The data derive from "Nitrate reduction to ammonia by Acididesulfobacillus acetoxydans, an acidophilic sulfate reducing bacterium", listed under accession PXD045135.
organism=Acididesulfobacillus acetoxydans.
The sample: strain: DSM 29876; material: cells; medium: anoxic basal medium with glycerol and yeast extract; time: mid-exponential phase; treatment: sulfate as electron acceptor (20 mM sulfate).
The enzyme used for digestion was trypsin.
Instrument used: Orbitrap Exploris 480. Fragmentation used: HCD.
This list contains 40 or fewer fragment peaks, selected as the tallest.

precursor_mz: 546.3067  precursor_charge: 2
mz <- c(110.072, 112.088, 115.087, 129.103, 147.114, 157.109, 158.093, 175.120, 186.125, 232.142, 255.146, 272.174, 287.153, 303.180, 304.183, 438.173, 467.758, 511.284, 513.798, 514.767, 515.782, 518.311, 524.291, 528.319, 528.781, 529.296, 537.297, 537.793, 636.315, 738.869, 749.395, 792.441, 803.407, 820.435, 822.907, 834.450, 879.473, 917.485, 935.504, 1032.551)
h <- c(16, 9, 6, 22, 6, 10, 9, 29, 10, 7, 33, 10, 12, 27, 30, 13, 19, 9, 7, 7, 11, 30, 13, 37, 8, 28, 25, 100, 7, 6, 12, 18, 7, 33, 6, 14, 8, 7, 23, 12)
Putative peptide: RTYQSLAPR
ID confidence: secure, 99%
Mods: none | Theoretical neutral mass: 1090.5883 Da | Error: +9.6 ppm | Share of listed intensity explained: 49% | Precursor neutral mass: 1090.599 Da | Order not shown by the fragments: Y3-S5
Peak labels: 112.088 is imm(R-NH3) | 157.109 is y1-H2O | 158.093 is y1-NH3 | 175.120 is y1 | 255.146 is y2-NH3 | 272.174 is y2 | 537.297 is p-H2O(2+) | 537.793 is p-NH3(2+) | 636.315 is b5 | 749.395 is b6 | 792.441 is a7 | 803.407 is b7-NH3 | 820.435 is b7 | 834.450 is y7 | 917.485 is b8 | 935.504 is y8